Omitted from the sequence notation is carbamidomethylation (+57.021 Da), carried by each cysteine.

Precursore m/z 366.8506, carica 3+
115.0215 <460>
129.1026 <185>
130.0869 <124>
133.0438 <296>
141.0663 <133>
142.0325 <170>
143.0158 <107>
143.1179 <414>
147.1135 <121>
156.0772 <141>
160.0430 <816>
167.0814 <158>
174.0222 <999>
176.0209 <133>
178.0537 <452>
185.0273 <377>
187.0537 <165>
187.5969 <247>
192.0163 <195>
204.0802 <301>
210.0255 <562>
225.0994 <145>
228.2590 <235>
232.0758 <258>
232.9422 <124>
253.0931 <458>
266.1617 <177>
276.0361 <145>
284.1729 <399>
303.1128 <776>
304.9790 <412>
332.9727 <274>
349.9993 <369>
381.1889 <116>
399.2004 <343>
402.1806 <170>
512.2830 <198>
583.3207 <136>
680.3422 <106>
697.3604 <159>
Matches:
* CAAVNAIDHK - 99%
Mods: only the fixed ones; Elemental formula: C45H75N15O15S; Calculated mass: 1097.5288 Da; Precursor mass error: +1.1 ppm; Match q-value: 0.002; Precursor neutral mass: 1097.530 Da; Residues whose order the peaks leave open: C1-A2
Annotated peaks:
129.1026 → y1-H2O
130.0869 → y1-NH3
133.0438 → a1
147.1135 → y1
204.0802 → a2
232.0758 → b2
266.1617 → y2-H2O
284.1729 → y2
303.1128 → b3
381.1889 → y3-H2O
399.2004 → y3
402.1806 → b4
512.2830 → y4
583.3207 → y5
680.3422 → y6-NH3
697.3604 → y6

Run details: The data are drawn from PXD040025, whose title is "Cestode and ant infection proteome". organism=Temnothorax nylanderi. Peptides were generated by digestion with trypsin. MS/MS on Q Exactive HF, fragmentation by HCD.